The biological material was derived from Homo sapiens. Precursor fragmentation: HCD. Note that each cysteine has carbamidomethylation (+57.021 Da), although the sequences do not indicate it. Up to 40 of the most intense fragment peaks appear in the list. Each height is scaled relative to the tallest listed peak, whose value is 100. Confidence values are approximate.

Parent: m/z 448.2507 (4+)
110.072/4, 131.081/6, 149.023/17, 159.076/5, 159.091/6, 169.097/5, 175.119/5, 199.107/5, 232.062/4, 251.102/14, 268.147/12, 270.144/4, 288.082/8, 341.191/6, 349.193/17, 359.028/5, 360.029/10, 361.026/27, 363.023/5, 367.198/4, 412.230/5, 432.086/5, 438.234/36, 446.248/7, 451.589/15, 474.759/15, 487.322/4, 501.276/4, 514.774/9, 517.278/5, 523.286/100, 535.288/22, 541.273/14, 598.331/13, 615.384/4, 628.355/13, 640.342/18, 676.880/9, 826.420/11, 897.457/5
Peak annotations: 175.119: y1, 501.276: y5, 598.331: y6, 446.248: y8^2, 474.759: y9^2, 523.286: y10^2, 349.193: y10^3, 628.355: y12^2, 676.880: y13^2, 451.589: y13^3, 199.107: b2, 270.144: b3, 367.198: b4, 438.234: b5, 535.288: b6, 514.774: y10-NH3^2, 517.278: b6-H2O, 131.081: internal GT-CO, 159.076: internal GT, 169.097: internal PA, 110.072: immonium H
ID: TPAPAPPLPGHRPPGTAR
How sure: 0.99
Modifications: none
Elemental formula: C80H128N26O21
Monoisotopic mass: 1788.9747 Da
Intensity explained: 63%
Cleavages seen: 11 of 17
Neutral mass: 1788.974 Da